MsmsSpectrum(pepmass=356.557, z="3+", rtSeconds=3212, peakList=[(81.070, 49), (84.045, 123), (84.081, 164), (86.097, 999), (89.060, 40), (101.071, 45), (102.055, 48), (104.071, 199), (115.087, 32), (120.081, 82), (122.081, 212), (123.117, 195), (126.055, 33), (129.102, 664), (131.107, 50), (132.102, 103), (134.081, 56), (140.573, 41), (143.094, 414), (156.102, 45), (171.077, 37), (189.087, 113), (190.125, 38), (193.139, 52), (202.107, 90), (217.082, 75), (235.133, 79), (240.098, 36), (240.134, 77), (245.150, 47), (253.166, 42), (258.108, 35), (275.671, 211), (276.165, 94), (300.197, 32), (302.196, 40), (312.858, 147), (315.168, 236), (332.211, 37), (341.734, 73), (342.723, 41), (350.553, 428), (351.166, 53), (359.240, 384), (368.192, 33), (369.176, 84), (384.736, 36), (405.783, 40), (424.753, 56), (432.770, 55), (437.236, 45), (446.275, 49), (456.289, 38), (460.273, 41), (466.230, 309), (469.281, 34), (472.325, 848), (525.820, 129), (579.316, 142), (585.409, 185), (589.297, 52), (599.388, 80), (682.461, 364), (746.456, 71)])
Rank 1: QEKPLLRAL [firm, 99%]
Calculated mass: 1066.6499 Da
Share of listed intensity explained: 52%
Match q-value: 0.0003
Precursor neutral mass: 1066.649 Da
Residues the ladder does not order: Q1-E2, R7-A8
Peak identities:
E-H2O immonium	84.05
K-NH3 immonium	84.08
L/I immonium	86.10
a(1)+	101.07
E immonium	102.06
y(1)+	132.10
b(2)-H2O+	240.10
b(2)+	258.11
y(6)++	341.73
p-H2O+++	350.55
y(3)+	359.24
b(3)-H2O+	368.19
b(3)-NH3+	369.18
y(7)++	405.78
b(7)-NH3++	424.75
b(8)-NH3++	460.27
b(4)-NH3+	466.23
y(4)+	472.33
b(5)-NH3+	579.32
y(5)+	585.41
y(6)+	682.46

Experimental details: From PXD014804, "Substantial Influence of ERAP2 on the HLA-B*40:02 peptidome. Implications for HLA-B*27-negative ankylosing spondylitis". The sample is from Homo sapiens. Recorded for this sample: strain: HMy2.C1R transfected with HLA-B*40:02; material: B lymphoblastoid cells; extract: HLA class I-bound peptides (W6/32 immunoaffinity, acid elution). Sample preparation did not include digestion with a protease. Fragmentation: HCD; instrument: Q Exactive.